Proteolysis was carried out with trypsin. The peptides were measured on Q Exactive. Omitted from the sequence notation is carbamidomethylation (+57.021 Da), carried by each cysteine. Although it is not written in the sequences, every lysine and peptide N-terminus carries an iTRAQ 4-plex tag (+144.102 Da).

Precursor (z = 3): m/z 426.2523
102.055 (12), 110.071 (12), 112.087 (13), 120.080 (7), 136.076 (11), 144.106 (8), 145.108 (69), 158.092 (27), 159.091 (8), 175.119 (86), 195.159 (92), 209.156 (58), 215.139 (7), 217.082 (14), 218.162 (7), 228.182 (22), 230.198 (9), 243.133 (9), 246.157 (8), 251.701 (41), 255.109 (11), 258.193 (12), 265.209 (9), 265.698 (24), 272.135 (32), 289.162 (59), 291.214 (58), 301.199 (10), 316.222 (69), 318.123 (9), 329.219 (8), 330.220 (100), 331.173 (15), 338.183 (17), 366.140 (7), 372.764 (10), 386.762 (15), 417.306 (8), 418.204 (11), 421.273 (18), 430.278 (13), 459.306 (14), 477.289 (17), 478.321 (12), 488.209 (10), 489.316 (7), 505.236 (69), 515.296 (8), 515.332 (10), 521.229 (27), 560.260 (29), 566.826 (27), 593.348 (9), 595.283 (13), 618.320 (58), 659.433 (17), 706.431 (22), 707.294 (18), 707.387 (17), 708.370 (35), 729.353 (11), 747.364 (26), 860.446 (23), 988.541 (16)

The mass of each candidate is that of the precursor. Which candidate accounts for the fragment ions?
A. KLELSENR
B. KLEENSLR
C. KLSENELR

A: KLELSENR. Matched fragment ions of the b and y series: 14 for A, 9 for B and 6 for C.

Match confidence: secure
Peak assignments: y1 175.12 | y2 289.16 | y3 418.20 | y4 505.24 | y5 618.32 | y6 747.36 | y7 860.45 | b1 417.31 | b1^2+ 209.16 | b2^2+ 265.70 | b3 659.43 | b3^2+ 330.22 | b4^2+ 386.76 | b5^2+ 430.28 | y1-17 158.09 | y2-17 272.14 | y4-17 488.21 | y6-18 729.35 | b5-18^2+ 421.27 | LE-28 internal 215.14 | SE internal 217.08 | LE internal 243.13 | immonium E 102.06 | immonium R-17 112.09 | cleaved tag 145.11